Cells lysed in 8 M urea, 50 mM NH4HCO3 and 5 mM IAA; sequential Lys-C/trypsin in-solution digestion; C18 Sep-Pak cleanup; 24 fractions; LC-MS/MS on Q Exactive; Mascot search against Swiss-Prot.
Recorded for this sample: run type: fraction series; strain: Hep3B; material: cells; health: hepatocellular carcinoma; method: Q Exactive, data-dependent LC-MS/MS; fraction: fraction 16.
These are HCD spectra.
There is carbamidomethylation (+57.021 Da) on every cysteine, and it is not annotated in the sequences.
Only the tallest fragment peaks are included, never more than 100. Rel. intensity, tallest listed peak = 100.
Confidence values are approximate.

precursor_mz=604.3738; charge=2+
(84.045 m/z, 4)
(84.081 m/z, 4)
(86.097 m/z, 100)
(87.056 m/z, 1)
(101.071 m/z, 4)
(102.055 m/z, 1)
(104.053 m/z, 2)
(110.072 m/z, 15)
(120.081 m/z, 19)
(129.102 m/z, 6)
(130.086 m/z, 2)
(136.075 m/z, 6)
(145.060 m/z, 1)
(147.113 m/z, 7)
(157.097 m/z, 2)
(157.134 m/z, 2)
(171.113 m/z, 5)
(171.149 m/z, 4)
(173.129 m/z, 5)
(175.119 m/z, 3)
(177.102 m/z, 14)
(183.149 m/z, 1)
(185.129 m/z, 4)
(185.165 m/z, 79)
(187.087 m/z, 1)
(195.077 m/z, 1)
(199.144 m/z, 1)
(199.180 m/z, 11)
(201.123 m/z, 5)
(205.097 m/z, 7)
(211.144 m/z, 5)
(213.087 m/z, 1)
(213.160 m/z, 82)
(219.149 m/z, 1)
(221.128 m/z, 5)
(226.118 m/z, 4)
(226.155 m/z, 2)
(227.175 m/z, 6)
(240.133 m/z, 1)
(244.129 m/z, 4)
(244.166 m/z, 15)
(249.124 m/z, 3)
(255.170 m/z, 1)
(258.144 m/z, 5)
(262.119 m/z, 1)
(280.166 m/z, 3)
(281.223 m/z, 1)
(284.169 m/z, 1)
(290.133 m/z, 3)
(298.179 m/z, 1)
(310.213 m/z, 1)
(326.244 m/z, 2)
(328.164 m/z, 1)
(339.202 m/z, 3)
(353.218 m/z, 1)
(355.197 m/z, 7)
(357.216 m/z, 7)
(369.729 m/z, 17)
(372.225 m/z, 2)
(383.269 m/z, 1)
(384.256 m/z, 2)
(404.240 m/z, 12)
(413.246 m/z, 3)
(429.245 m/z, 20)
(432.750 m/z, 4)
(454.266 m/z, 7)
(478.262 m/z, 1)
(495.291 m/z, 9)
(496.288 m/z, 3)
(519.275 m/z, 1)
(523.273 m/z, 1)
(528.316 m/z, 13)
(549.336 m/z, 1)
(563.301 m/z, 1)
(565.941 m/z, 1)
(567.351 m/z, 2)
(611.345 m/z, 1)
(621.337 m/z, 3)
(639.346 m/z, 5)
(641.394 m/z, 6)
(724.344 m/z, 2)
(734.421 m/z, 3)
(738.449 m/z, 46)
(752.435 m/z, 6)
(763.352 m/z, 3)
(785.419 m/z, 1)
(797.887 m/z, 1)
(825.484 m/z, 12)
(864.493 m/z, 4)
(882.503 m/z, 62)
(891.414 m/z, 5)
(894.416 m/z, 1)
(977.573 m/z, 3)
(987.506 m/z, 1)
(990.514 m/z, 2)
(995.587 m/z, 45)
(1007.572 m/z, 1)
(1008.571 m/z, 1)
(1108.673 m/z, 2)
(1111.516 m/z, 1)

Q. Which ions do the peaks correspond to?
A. y1 +K 147.113 | y2 +P 244.166 | y3 +Q 372.225 | y4 +G 429.245 | y5 +V 528.316 | y6 +L 641.394 | y7 +P 738.449 | y7²⁺ 369.729 | y8 +S 825.484 | y8²⁺ 413.246 | y9 +G 882.503 | y10 +I 995.587 | y11 +L 1108.673 | b2 +VL 213.160 | b3 +I 326.244 | b4 +G 383.269 | b6 +SP 567.351 | y1-H2O 129.102 | y1-NH3 130.086 | y2-H2O 226.155 | y3-NH3 355.197 | y8-H2O²⁺ 404.240 | y9-H2O 864.493 | y9-H2O²⁺ 432.750 | y10-H2O 977.573 | b6-H2O 549.336 | a2 185.165 | internal GS 145.060 | internal VG 157.097 | internal IG 171.113 | internal PL-CO 183.149 | internal LI-CO 199.180 | internal PL 211.144 | internal QP 226.118 | internal LI 227.175 | internal IGS-H2O 240.133 | internal IGS 258.144 | internal SPL-H2O 280.166 | internal SPL 298.179 | internal PLV 310.213 | internal PLVGQ 495.291 | Imm-Q-NH3 84.045 | Imm-K-NH3 84.081 | Imm-L/I 86.097 | Imm-Q 101.071

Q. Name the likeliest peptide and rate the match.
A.
1. VLIGSPLVGQPK [0.99]

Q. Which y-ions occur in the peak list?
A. y1, y2, y3, y4, y5, y6, y7, y8, y9, y10 and y11.

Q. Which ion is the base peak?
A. At m/z 86.097: Imm-L/I, corresponding to the immonium ion of leucine or isoleucine.